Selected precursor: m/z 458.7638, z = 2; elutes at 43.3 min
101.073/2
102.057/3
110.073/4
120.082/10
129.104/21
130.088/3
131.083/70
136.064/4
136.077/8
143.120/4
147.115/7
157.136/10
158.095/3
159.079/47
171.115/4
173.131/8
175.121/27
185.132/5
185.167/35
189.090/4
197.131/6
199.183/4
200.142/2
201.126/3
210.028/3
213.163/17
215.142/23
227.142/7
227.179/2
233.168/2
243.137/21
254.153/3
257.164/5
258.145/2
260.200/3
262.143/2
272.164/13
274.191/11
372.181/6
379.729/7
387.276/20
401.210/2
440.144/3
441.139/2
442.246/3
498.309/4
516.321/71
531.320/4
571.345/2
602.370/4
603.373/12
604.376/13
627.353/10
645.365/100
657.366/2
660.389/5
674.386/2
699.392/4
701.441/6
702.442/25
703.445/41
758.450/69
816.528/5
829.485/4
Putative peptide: SALEEIVR
Probability correct: 99%
Alternatives: nothing close
Error: +11.4 ppm
Order taken from the database: none
Ions assigned:
101.073/2 "unassigned"
102.057/3 "E immonium"
110.073/4 "unassigned"
120.082/10 "unassigned"
129.104/21 "unassigned"
130.088/3 "unassigned"
131.083/70 "a(2)"
136.064/4 "unassigned"
136.077/8 "unassigned"
143.120/4 "unassigned"
147.115/7 "unassigned"
157.136/10 "internal AL-CO"
158.095/3 "y(1)-NH3"
159.079/47 "b(2)"
171.115/4 "unassigned"
173.131/8 "unassigned"
175.121/27 "y(1)"
185.132/5 "internal AL"
185.167/35 "internal IV-CO"
189.090/4 "unassigned"
197.131/6 "unassigned"
199.183/4 "unassigned"
200.142/2 "unassigned"
201.126/3 "unassigned"
210.028/3 "unassigned"
213.163/17 "internal IV"
215.142/23 "internal LE-CO"
227.142/7 "unassigned"
227.179/2 "unassigned"
233.168/2 "unassigned"
243.137/21 "internal LE"
254.153/3 "b(3)-H2O"
257.164/5 "y(2)-NH3"
258.145/2 "unassigned"
260.200/3 "unassigned"
262.143/2 "unassigned"
272.164/13 "b(3)"
274.191/11 "y(2)"
372.181/6 "internal LEE"
379.729/7 "y(6)++"
387.276/20 "y(3)"
401.210/2 "b(4)"
440.144/3 "unassigned"
441.139/2 "unassigned"
442.246/3 "unassigned"
498.309/4 "y(4)-H2O"
516.321/71 "y(4)"
531.320/4 "unassigned"
571.345/2 "unassigned"
602.370/4 "unassigned"
603.373/12 "unassigned"
604.376/13 "unassigned"
627.353/10 "y(5)-H2O"
645.365/100 "y(5)"
657.366/2 "unassigned"
660.389/5 "unassigned"
674.386/2 "unassigned"
699.392/4 "unassigned"
701.441/6 "unassigned"
702.442/25 "unassigned"
703.445/41 "unassigned"
758.450/69 "y(6)"
816.528/5 "unassigned"
829.485/4 "y(7)"

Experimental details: Conditions of this sample: material: bacterial cells; medium: meat simulation medium; time: exponential growth phase. The proteins were cleaved with trypsin. MS/MS on Q Exactive HF-X, fragmentation by HCD.